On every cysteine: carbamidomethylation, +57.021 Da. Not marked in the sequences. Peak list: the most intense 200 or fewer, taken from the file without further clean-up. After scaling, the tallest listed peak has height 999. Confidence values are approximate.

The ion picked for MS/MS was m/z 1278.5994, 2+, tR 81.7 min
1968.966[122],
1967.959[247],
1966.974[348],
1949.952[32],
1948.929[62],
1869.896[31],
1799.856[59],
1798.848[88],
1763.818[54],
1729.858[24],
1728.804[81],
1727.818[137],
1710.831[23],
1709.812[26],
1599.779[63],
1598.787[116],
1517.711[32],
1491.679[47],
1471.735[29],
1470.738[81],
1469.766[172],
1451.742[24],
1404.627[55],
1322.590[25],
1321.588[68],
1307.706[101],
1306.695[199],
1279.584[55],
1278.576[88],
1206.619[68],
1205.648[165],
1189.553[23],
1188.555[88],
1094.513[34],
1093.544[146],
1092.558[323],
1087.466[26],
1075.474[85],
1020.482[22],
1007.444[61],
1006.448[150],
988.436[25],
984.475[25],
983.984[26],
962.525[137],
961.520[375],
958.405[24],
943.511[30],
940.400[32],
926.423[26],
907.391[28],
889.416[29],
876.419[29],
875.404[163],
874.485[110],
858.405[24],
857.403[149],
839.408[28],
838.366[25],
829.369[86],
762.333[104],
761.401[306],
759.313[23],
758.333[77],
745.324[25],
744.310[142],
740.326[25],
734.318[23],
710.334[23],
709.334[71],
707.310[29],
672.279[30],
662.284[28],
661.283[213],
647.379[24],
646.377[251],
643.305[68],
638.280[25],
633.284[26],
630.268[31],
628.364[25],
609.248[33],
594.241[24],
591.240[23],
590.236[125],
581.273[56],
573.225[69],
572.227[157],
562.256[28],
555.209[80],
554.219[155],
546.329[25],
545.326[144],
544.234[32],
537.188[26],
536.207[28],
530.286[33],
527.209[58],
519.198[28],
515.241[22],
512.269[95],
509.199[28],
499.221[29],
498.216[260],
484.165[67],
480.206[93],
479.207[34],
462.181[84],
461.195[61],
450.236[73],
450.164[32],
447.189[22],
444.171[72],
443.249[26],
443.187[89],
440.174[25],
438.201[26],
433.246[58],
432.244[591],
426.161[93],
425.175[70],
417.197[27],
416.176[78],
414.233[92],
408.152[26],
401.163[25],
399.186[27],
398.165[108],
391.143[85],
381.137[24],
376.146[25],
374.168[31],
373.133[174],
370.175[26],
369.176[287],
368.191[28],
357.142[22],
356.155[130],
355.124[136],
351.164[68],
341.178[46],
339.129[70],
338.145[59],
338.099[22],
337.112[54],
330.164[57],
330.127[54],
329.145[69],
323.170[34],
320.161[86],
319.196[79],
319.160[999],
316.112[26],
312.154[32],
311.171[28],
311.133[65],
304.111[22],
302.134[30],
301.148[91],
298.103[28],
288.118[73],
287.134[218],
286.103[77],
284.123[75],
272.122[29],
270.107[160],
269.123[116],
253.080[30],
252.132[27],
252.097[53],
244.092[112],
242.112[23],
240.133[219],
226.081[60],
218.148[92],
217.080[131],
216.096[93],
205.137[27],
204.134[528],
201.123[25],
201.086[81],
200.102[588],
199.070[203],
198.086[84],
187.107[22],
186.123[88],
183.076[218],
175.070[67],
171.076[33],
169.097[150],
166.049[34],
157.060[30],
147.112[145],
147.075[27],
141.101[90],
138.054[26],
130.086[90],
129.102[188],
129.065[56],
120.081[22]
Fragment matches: 147.112 -> y1+ +K, 204.134 -> y2+ +G, 319.160 -> y3+ +N[+0.9840], 432.244 -> y4+ +I, 545.326 -> y5+ +I, 646.377 -> y6+ +T, 761.401 -> y7+ +D, 874.485 -> y8+ +I, 961.520 -> y9+ +S, 1092.558 -> y10+ +M, 1205.648 -> y11+ +L, 1306.695 -> y12+ +T, 1469.766 -> y13+ +Y, 1598.787 -> y14+ +E, 1727.818 -> y15+ +E, 1798.848 -> y16+ +A, 1869.896 -> y17+ +A, 1966.974 -> y18+ +P, 983.984 -> y18++, 200.102 -> b2+ +AQ, 287.134 -> b3+ +S, 374.168 -> b4+ +S, 461.195 -> b5+ +S, 590.236 -> b6+ +E, 758.333 -> b8+ +PA, 829.369 -> b9+ +A, 958.405 -> b10+ +E, 1087.466 -> b11+ +E, 129.102 -> y1-H2O+, 130.086 -> y1-NH3+, 186.123 -> y2-H2O+, 187.107 -> y2-NH3+, 301.148 -> y3-H2O+, 302.134 -> y3-NH3+, 414.233 -> y4-H2O+, 628.364 -> y6-H2O+, 943.511 -> y9-H2O+, 1451.742 -> y13-H2O+, 1709.812 -> y15-H2O+, 1948.929 -> y18-H2O+, 183.076 -> b2-NH3+, 269.123 -> b3-H2O+, 270.107 -> b3-NH3+, 356.155 -> b4-H2O+, 357.142 -> b4-NH3+, 443.187 -> b5-H2O+, 444.171 -> b5-NH3+, 572.227 -> b6-H2O+, 740.326 -> b8-H2O+, 940.400 -> b10-H2O+, 141.101 -> internal PA-CO, 147.075 -> internal SS-CO, 157.060 -> internal SS-H2O, 169.097 -> internal PA, 175.070 -> internal SS, 198.086 -> internal QS-H2O, 199.070 -> internal SE-H2O, 201.086 -> internal AE, 201.123 -> internal SI, 216.096 -> internal QS, 217.080 -> internal SE, 240.133 -> internal PAA, 272.122 -> internal AAE, 286.103 -> internal SSE-H2O, 304.111 -> internal SSE, 312.154 -> internal IDT-H2O, 330.127 -> internal AEE, 330.164 -> internal IDT, 369.176 -> internal EPAA, 391.143 -> internal SSSE, 401.163 -> internal SSEP, 417.197 -> internal SIDT, 443.249 -> internal IDTI, 447.189 -> internal MSID, 498.216 -> internal PAAEE, 661.283 -> internal PAAEEY, 205.137 -> y2+ isotope, 320.161 -> y3+ isotope, 370.175 -> internal EPAA isotope, 433.246 -> y4+ isotope, 499.221 -> internal PAAEE isotope, 546.329 -> y5+ isotope, 591.240 -> b6+ isotope, 647.379 -> y6+ isotope, 662.284 -> internal PAAEEY isotope, 962.525 -> y9+ isotope, 1307.706 -> y12+ isotope, 1599.779 -> y14+ isotope, 1799.856 -> y16+ isotope
Likeliest peptide: AQSSSEPAAEEYTLMSIDTIIN[+0.9840]GK
Match probability: 0.99
Modifications: deamidation on N22; Formula: C108H174N26O43S; Theoretical neutral mass: 2555.1949 Da; Precursor mass error: -4.2 ppm; Matched intensity: 64%; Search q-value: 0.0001; Protein: Glutamate--cysteine ligase catalytic subunit (Gclc, P97494); Protein positions: 504-527; Taxon: Mus musculus; Order taken from the database: A1-Q2

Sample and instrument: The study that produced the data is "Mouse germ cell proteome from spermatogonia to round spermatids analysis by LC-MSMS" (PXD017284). organism=Mus musculus. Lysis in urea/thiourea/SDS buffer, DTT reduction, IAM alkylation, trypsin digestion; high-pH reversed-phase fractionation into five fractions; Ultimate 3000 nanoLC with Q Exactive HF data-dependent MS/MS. Sample details: material: male germ cells; fraction: fraction 1. The digestion used trypsin. The instrument was Q Exactive HF, and the fragmentation method was HCD.